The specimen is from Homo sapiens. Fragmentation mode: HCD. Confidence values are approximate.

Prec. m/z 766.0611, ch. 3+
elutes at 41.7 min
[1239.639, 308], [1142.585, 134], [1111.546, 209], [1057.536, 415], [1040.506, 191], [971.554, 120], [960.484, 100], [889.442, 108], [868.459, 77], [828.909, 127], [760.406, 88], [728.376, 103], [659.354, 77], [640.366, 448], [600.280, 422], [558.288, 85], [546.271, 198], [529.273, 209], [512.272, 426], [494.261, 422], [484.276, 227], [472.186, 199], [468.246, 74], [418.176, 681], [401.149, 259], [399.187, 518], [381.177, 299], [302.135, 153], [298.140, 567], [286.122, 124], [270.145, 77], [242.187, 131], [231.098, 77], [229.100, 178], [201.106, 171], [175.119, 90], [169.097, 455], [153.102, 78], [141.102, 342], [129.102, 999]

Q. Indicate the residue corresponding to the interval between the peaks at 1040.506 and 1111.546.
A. Delta = 71.040; match: alanine (A) (residue mass 71.037).

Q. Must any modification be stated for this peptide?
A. Yes, this peptide has deamidation on N10.

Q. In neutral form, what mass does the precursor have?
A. It is 2295.161 Da, since (m/z − 1.00728) × 3 gives that value.

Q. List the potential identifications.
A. PAETLKPMGN[+0.9840]AKPAETLKPMGN [0.99]

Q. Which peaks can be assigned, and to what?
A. 141.10: a2, 169.10: b2, 201.11: int. PM-28, 229.10: int. PM, 231.10: int. ET, 242.19: int. LK, 270.15: a3, 286.12: int. PMG, 298.14: b3, 302.14: int. AET, 381.18: b4-18, 399.19: b4, 401.15: y4-17, 418.18: y4, 472.19: int. PMGN[+0.9840]A, 484.28: a5, 494.26: b5-18, 512.27: b5, 529.27: y10(2+), 546.27: y5, 600.28: int. PMGN[+0.9840]AK, 640.37: b6, 659.35: y6, 760.41: y7, 828.91: y16(2+), 868.46: b8, 889.44: y8, 960.48: y9, 1040.51: b10, 1057.54: y10, 1111.55: b11, 1239.64: b12

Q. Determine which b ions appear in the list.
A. b2, b3, b4, b5, b6, b8, b10, b11 and b12.

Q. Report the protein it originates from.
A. Myosin light chain kinase, smooth muscle (MYLK, Q15746), residues 1031 to 1052.

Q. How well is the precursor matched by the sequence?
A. The m/z should be 766.0607 in theory, so the error is +0.5 ppm.